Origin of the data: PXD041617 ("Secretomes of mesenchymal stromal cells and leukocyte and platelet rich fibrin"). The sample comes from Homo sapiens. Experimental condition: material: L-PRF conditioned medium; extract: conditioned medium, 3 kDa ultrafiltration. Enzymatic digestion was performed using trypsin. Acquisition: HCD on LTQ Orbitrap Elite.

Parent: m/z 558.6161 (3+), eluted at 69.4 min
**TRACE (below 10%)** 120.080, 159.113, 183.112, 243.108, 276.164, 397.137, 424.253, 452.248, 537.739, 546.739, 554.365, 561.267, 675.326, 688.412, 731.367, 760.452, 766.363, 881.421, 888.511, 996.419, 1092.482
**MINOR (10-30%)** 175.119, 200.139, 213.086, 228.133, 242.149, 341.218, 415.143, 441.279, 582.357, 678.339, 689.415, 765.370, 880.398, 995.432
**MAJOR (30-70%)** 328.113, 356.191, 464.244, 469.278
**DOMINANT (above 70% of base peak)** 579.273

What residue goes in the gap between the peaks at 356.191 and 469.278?
The gap comes to 113.087. The residue that fits is leucine or isoleucine (L/I), residue mass 113.084.

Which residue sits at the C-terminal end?
The residue is arginine (R).

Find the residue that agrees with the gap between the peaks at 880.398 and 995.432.
The interval measures 115.034 and matches aspartate (D), residue mass 115.027.

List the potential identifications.
IQNLLPDDSVDSTTR
Confidence: confident, 99%

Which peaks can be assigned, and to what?
y1 175.119
int. NL-CO 200.139
int. PD 213.086
int. NL 228.133
b2 242.149
int. QN 243.108
y2 276.164
int. PDD 328.113
int. NLL 341.218
b3 356.191
int. PDDS 415.143
a4 441.279
b4-NH3 452.248
y4 464.244
b4 469.278
y10-H2O²⁺ 537.739
y10²⁺ 546.739
a5 554.365
y5-H2O 561.267
y5 579.273
b5 582.357
y6 678.339
y7 765.370
y8 880.398
y9 995.432
y10 1092.482

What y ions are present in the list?
y1, y2, y4, y5, y6, y7, y8, y9 and y10.